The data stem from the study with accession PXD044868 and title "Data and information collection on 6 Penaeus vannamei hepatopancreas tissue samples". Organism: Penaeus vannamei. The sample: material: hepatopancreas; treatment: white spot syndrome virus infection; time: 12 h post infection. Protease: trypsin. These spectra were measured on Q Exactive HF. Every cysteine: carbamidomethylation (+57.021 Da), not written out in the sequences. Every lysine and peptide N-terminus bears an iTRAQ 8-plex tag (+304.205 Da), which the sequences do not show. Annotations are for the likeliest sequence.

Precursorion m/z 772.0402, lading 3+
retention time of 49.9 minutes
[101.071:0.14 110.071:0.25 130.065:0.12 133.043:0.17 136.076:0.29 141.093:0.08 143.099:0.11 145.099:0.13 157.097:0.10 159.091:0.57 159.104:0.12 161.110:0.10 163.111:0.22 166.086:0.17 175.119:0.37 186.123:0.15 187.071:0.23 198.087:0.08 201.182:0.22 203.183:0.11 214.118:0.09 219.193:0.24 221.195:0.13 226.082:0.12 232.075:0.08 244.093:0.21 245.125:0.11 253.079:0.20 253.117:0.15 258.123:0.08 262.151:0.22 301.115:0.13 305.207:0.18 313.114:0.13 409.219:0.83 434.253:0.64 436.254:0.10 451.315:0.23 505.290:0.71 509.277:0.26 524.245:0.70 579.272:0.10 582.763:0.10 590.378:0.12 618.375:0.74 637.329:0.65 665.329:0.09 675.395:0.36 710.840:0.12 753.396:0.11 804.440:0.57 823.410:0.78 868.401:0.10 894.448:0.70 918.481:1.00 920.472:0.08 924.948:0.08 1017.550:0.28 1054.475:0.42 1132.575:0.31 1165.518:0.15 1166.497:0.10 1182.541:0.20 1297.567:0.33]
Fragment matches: 175.119 y(1) | 262.151 y(2) | 409.219 y(3) | 524.245 y(4) | 637.329 y(5) | 823.410 y(6) | 894.448 y(7) | 1054.475 y(8) | 1182.541 y(9) | 1297.567 y(10) | 434.253 b(1) | 505.290 b(2) | 618.375 b(3) | 675.395 b(4) | 804.440 b(5) | 918.481 b(6) | 1017.550 b(7) | 1132.575 b(8) | 245.125 y(2)-NH3 | 1165.518 y(9)-NH3 | 582.763 y(9)-H2O++ | 590.378 a(3) | 186.123 int NV-CO | 187.071 int GE | 214.118 int NV | 226.082 int EN-H2O | 232.075 int CA | 244.093 int EN | 258.123 int AW | 301.115 int GEN | 101.071 Q immonium | 133.043 C(cam) immonium | 159.091 W immonium
Suggested sequence: EALGENVDQCAWIDFSR
Probability correct: 99%
PTMs: only the fixed ones
Explained intensity: 73%
Backbone bonds with an ion: 16 of 16
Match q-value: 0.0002
Protein: Putative la protein-like (C7M84_008248, A0A3R7R0A4)
Residues: 263-279
Residues whose order the peaks leave open: none